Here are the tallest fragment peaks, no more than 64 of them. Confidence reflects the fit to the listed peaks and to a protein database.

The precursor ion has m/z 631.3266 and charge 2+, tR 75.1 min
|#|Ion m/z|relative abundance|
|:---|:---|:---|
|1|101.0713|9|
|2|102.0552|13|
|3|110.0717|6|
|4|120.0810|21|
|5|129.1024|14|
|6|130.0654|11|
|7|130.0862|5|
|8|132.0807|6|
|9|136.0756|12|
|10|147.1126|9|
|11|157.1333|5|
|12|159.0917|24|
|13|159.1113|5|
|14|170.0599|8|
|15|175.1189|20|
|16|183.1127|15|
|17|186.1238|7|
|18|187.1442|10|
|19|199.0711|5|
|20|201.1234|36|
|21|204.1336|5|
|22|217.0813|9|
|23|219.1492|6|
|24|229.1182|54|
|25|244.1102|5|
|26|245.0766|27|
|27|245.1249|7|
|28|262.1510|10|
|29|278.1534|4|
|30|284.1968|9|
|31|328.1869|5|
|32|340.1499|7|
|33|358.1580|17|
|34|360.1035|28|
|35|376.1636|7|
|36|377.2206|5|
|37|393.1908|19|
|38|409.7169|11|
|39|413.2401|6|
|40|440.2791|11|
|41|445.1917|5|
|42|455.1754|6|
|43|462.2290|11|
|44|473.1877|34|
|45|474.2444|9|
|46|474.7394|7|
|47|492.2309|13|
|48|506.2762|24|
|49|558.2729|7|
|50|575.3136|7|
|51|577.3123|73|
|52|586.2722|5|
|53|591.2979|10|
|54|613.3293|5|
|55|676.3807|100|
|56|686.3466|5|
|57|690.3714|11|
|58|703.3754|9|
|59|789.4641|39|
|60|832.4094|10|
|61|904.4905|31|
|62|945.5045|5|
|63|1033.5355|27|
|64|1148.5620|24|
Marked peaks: 175.1189 (y1 +R); 262.1510 (y2 +S); 393.1908 (y3 +M); 506.2762 (y4 +L); 577.3123 (y5 +A); 676.3807 (y6 +V); 789.4641 (y7 +I); 904.4905 (y8 +D); 1033.5355 (y9 +E); 1148.5620 (y10 +D); 229.1182 (b2 +LD); 358.1580 (b3 +E); 473.1877 (b4 +D); 586.2722 (b5 +I); 245.1249 (y2-NH3); 376.1636 (y3-NH3); 340.1499 (b3-H2O); 455.1754 (b4-H2O); 201.1234 (a2); 445.1917 (a4); 558.2729 (a5); 217.0813 (internal DE-CO); 245.0766 (internal DE); 284.1968 (internal IVA); 328.1869 (internal DIV); 360.1035 (internal DED); 102.0552 (immonium E)
What it could be:
1. LDEDIVALMSR | 99%
Elemental formula: C53H92N14O19S
Intensity explained: 67%
Bond coverage: 10 of 10
From protein: DNA topoisomerase 2 (Top2, P15348)
Residues: 212-222
Order not shown by the fragments: none

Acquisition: This sample is of Drosophila melanogaster origin. The proteins underwent trypsin digestion. Fragmentation was carried out by HCD, with Q Exactive as the instrument.